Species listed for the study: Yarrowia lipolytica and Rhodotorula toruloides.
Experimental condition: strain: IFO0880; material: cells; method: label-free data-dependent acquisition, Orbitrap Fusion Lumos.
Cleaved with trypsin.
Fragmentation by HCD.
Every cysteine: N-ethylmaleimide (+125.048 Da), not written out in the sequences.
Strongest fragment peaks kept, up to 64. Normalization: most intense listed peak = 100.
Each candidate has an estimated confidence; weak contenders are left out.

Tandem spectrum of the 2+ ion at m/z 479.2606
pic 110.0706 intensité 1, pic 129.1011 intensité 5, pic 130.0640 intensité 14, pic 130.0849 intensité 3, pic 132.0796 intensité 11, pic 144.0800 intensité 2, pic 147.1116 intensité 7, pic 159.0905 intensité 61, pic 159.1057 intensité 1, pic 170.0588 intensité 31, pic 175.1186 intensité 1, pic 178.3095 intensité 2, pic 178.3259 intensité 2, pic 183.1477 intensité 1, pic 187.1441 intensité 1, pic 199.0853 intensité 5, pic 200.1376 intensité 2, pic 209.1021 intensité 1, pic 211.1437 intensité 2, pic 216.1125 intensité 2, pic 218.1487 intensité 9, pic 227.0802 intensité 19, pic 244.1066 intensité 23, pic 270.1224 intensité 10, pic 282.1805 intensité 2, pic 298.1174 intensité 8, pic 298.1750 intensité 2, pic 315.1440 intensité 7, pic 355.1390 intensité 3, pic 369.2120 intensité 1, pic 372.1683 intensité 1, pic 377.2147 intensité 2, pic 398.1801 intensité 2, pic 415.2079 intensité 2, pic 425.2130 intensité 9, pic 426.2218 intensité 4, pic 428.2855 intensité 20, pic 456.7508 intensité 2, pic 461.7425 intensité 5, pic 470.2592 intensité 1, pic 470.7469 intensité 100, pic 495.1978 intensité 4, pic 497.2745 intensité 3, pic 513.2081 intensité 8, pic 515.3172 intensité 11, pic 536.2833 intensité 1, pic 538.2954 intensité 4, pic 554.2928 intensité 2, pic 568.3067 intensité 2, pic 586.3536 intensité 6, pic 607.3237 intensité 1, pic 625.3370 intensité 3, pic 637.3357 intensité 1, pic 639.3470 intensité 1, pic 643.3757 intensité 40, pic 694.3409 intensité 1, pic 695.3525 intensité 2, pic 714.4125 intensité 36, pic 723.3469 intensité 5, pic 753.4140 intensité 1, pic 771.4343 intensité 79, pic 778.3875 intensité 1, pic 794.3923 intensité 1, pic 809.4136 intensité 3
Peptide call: WGAGASPLAK
Posterior probability: 99%
Chemical formula: C44H68N12O12; Monoisotopic mass: 956.5080 Da; Error: -1.4 ppm; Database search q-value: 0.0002
Fragment annotation:
pic 110.0706 intensité 1 n/a, pic 129.1011 intensité 5 y1-H2O, pic 130.0640 intensité 14 n/a, pic 130.0849 intensité 3 y1-NH3, pic 132.0796 intensité 11 n/a, pic 144.0800 intensité 2 n/a, pic 147.1116 intensité 7 y1, pic 159.0905 intensité 61 imm W, pic 159.1057 intensité 1 n/a, pic 170.0588 intensité 31 n/a, pic 175.1186 intensité 1 n/a, pic 178.3095 intensité 2 n/a, pic 178.3259 intensité 2 n/a, pic 183.1477 intensité 1 int. PL-CO, pic 187.1441 intensité 1 n/a, pic 199.0853 intensité 5 n/a, pic 200.1376 intensité 2 y2-H2O, pic 209.1021 intensité 1 n/a, pic 211.1437 intensité 2 int. PL, pic 216.1125 intensité 2 a2, pic 218.1487 intensité 9 y2, pic 227.0802 intensité 19 n/a, pic 244.1066 intensité 23 b2, pic 270.1224 intensité 10 n/a, pic 282.1805 intensité 2 int. PLA, pic 298.1174 intensité 8 n/a, pic 298.1750 intensité 2 int. SPL, pic 315.1440 intensité 7 b3, pic 355.1390 intensité 3 n/a, pic 369.2120 intensité 1 int. ASPL, pic 372.1683 intensité 1 b4, pic 377.2147 intensité 2 y9-H2O++, pic 398.1801 intensité 2 n/a, pic 415.2079 intensité 2 n/a, pic 425.2130 intensité 9 n/a, pic 426.2218 intensité 4 n/a, pic 428.2855 intensité 20 y4, pic 456.7508 intensité 2 n/a, pic 461.7425 intensité 5 n/a, pic 470.2592 intensité 1 p-H2O++, pic 470.7469 intensité 100 p-NH3++, pic 495.1978 intensité 4 n/a, pic 497.2745 intensité 3 n/a, pic 513.2081 intensité 8 n/a, pic 515.3172 intensité 11 y5, pic 536.2833 intensité 1 n/a, pic 538.2954 intensité 4 n/a, pic 554.2928 intensité 2 n/a, pic 568.3067 intensité 2 n/a, pic 586.3536 intensité 6 y6, pic 607.3237 intensité 1 n/a, pic 625.3370 intensité 3 n/a, pic 637.3357 intensité 1 n/a, pic 639.3470 intensité 1 n/a, pic 643.3757 intensité 40 y7, pic 694.3409 intensité 1 n/a, pic 695.3525 intensité 2 n/a, pic 714.4125 intensité 36 y8, pic 723.3469 intensité 5 n/a, pic 753.4140 intensité 1 n/a, pic 771.4343 intensité 79 y9, pic 778.3875 intensité 1 n/a, pic 794.3923 intensité 1 n/a, pic 809.4136 intensité 3 n/a